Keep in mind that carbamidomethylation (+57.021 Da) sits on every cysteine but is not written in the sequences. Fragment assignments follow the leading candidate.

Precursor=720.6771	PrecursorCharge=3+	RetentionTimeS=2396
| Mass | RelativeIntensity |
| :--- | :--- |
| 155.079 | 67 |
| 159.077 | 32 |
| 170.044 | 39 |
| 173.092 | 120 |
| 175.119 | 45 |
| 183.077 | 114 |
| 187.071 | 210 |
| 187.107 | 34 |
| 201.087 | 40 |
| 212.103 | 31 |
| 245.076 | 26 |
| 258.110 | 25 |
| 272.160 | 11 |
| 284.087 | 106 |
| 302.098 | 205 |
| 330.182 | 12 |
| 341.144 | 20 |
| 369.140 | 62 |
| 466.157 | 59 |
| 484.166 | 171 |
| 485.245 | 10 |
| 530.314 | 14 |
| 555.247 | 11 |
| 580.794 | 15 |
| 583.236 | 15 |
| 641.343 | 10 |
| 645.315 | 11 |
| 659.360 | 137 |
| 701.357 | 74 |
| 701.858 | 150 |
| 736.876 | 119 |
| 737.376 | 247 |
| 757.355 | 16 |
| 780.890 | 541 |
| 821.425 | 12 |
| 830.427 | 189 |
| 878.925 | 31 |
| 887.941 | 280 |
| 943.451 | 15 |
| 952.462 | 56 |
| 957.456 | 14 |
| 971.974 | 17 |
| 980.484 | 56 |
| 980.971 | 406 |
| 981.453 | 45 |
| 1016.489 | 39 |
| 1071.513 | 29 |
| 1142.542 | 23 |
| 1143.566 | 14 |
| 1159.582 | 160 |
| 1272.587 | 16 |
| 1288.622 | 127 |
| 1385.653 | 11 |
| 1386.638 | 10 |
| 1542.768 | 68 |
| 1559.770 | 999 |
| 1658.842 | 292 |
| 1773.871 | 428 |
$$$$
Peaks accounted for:
y1 +R 175.119
y4 +QAR 530.314
y5 +E 659.360
y5^2 330.182
y10 1159.582
y11 +E 1288.622
y12^2 +L 701.357
y13^2 +A 736.876
y14 +S 1559.770
y15 +V 1658.842
y16 +D 1773.871
b2 +EA 201.087
b3 +G 258.110
b14 1386.638
y5-H2O 641.343
y6-NH3 757.355
y9-NH3 1071.513
y16-NH3^2 878.925
y17-NH3^2 943.451
b2-H2O 183.077
b4-H2O 369.140
b5-H2O 484.166
b6-H2O 583.236
a2 173.092
internal-SA 159.077
internal-GE 187.071
internal-VS 187.107
internal-ED 245.076
internal-SAL 272.160
internal-GED-H2O 284.087
internal-GED 302.098
internal-EQAR 485.245
Best candidate: EAGEDVSALEANSLDEQARR (firm, 99%)
PTMs: none
Protein: arginine--tRNA ligase (SMACR_08028, A0A8S8ZRE2)
Organism: Sordaria macrospora
Measured neutral mass: 2159.009 Da

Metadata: This sample is of Sordaria macrospora origin. Sample conditions: strain: R19027 (wild type); genotype: wild type; genome: PRJNA391581; material: mycelium; time: 7 days; medium: BMM liquid medium; method: trypsin digestion, pH 8. Peptides were generated by digestion with trypsin.